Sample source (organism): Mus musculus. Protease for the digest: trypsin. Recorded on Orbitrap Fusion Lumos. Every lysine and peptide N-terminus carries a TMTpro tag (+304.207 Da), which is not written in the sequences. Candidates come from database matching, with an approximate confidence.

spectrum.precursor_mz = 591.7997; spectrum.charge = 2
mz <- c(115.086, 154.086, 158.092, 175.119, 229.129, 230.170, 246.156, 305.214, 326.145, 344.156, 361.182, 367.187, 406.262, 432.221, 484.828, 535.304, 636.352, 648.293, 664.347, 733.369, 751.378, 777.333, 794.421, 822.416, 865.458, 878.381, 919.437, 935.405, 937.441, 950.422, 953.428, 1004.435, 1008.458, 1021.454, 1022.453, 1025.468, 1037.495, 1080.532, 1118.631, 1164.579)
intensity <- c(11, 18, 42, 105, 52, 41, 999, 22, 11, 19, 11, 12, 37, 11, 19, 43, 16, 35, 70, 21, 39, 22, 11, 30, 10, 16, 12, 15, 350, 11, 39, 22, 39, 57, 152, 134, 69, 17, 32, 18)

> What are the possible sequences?
TEESADAR
Estimated confidence: confident

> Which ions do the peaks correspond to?
ion	m/z
y1	175.119
y2	246.156
y3	361.182
y4	432.221
y6	648.293
y7	777.333
b1	406.262
b2	535.304
b3	664.347
b4	751.378
b5	822.416
b6	937.441
y1-17	158.092
y2-17	229.129
y3-17	344.156
b4-18	733.369
b6-18	919.437
a3	636.352
a5	794.421
intact tag	305.214

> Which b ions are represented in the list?
b1, b2, b3, b4, b5 and b6.

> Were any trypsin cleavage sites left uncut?
No.